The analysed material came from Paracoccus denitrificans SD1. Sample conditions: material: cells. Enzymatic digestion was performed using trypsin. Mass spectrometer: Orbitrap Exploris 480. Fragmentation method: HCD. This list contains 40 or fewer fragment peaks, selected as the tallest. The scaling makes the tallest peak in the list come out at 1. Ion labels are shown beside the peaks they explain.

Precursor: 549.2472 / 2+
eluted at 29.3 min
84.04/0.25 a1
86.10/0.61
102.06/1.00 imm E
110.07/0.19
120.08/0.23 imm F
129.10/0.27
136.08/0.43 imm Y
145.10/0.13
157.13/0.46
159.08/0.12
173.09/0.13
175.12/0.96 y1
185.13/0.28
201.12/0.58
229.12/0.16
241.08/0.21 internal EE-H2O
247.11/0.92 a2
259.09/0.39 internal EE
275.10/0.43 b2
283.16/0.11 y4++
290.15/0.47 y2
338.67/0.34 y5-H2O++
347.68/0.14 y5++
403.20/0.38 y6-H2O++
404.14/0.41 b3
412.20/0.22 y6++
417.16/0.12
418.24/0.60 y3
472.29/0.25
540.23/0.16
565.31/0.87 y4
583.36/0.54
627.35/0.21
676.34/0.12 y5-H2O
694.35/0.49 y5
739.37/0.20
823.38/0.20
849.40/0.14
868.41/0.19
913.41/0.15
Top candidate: [Gln->pyro-Glu]-QYEEFKDR
Match confidence: very strong, 99%
PTMs: cyclisation to pyroglutamate on the N-terminus | Molecular formula: C49H68N12O17 | Theoretical neutral mass: 1096.4825 Da | Error: -2.5 ppm | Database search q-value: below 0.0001 | Source protein: Transcription termination/antitermination protein NusA (nusA, A1B585) | Position in protein: 155-162 | Neutral mass: 1096.480 Da